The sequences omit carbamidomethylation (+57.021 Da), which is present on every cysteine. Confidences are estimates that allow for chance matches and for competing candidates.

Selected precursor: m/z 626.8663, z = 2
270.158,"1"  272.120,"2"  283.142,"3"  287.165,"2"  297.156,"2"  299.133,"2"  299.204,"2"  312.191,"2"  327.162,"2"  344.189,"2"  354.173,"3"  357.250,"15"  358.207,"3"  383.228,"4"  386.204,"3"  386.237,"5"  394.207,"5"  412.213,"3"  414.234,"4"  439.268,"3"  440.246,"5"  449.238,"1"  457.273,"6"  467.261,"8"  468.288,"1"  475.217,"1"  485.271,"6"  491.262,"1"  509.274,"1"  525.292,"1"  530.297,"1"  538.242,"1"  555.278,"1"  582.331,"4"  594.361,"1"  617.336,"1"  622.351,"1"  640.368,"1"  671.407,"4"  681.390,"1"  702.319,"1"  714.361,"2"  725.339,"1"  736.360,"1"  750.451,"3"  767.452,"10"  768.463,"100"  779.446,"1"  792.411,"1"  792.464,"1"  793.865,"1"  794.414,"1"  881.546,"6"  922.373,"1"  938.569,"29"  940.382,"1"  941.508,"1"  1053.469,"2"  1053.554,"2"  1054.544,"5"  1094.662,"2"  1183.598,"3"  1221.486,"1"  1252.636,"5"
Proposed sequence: ASGVGLPGGSLPIK [90%]
PTMs: none; Elemental formula: C56H97N15O17; Monoisotopic mass: 1251.7187 Da; Precursor error: -0.5 ppm; Intensity explained: 61%; Bond coverage: 6 of 13; From protein: LIM domain-binding protein 3 (LDB3, O75112); Protein's organism: Homo sapiens; Neutral mass: 1251.718 Da
Fragment matches: y3 357.250, y7 671.407, y8 768.463, y9 881.546, y10 938.569, y12 1094.662, b6 485.271, b7 582.331, y8-H2O 750.451, b4-H2O 297.156, b5-H2O 354.173, b6-H2O 467.261, int(PGGS) 299.133, int(PGGSLP) 509.274

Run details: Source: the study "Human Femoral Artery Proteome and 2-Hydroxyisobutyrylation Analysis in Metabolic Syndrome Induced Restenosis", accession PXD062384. Sample from Homo sapiens. The enzyme used for digestion was trypsin. Recorded on timsTOF Pro. Fragments with a clear isotope pattern were recalculated as singly charged ions.